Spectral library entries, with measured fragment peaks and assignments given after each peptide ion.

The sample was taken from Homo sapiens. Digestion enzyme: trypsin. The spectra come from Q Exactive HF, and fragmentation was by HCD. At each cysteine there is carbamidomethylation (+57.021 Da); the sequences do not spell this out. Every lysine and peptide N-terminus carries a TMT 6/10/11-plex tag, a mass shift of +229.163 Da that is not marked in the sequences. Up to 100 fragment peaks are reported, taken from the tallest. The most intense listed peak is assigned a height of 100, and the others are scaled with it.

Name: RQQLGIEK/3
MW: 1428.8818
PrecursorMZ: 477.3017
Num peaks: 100
110.072 100
112.087 4 immonium R-NH3
115.087 3
120.081 6
133.043 8
136.076 8
143.118 9
156.077 50
158.093 7
159.092 5
173.150 7
175.119 16
176.160 5
176.166 4
185.127 7
186.153 7
188.160 8
188.166 3
193.640 4 b1 2+
197.128 3
208.215 10
222.157 4
229.167 3
230.170 77 intact tag
230.176 19
243.671 6
247.196 6
248.180 39
248.187 20
249.155 6 b2-NH3 2+
257.170 3
257.669 5 b2 2+
269.160 3
273.212 4
307.700 11
312.686 3
313.184 3 b3-NH3 2+
321.698 9 b3 2+
333.188 3
344.249 6
364.242 17
369.245 8
376.276 55 y1
384.297 6
386.270 6 b1
388.225 4
392.752 3
406.751 10 b5 2+
431.249 17
433.296 3
444.748 4
445.248 30
449.295 9
463.291 3 b6 2+
463.306 3
469.306 3
487.287 3
487.306 7 y2-H2O
487.792 23
492.264 3
497.303 15 b2-NH3
501.790 10
505.318 30 y2
507.316 7
513.335 8
513.814 3 y7-H2O 2+
514.330 15 b2
527.813 5 b7 2+
536.299 7
536.819 9
567.807 16
579.313 5
581.802 5
597.364 6
600.864 3
602.331 3
602.836 5
618.402 8 y3
625.362 22 b3-NH3
636.385 7
636.885 14
638.389 12
642.390 4 b3
675.424 25 y4
707.366 3
727.474 4
731.355 3
735.356 3
738.446 7 b4-NH3
788.506 4 y5
795.396 4
795.466 16 b5-NH3
798.402 5
812.495 10 b5
889.488 4
897.583 7
1026.626 5
1113.637 4
1115.634 5
1121.642 5
Conf.: 99%

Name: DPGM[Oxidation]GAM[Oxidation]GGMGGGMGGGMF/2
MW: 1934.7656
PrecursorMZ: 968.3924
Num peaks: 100
110.072 22
113.071 17
120.081 17 immonium F
138.055 12
153.066 7
155.082 5
161.074 13
166.086 17 y1
167.093 6
172.072 31 int GGG
175.119 5
189.069 12
205.064 12
208.268 13
210.087 17
227.114 69
229.093 6
230.170 50 intact tag
230.177 15
246.091 11 int GGM
248.181 9
258.091 9
262.085 9 int GM[Oxidation]G
265.129 7
267.108 11
273.212 22
275.117 13
284.106 5
284.135 20
297.126 12 y2
303.112 20 int GGMG
317.201 15 a1
319.107 5
323.657 7
324.130 6
325.096 5
341.128 16
341.157 15
345.196 100 b1
352.168 13
358.154 15
360.133 6
376.275 9
387.686 19
398.149 11
398.178 8
399.144 11
415.177 8
442.250 5 b2
443.170 5
455.170 8
456.165 13
461.204 30
472.198 8
486.227 14
489.715 30
499.272 21 b3
509.221 6
518.226 44
529.219 6
530.185 7
554.315 9
559.305 6
582.309 12 b4-CH4SO
587.206 8
628.276 7
639.330 18 b5-CH4SO
646.308 19 b4
682.373 19
687.333 6
690.344 13
703.329 21 b5
710.367 25 b6-CH4SO
746.371 17 a6
758.373 9
774.366 50 b6
793.406 10
803.428 17
850.426 6
857.404 15 b7-CH4SO
907.447 16
914.425 7 b8-CH4SO
916.512 15
921.403 17 b7
955.451 5
971.445 17 b9-CH4SO
978.423 5 b8
1010.492 10
1019.449 5
1029.597 5
1035.445 19 b9
1038.489 9
1074.491 7
1086.619 6
1095.508 6
1102.487 9 b10-CH4SO
1152.531 7
1159.508 6 b11-CH4SO
1160.581 6
1209.550 7
Conf.: 99%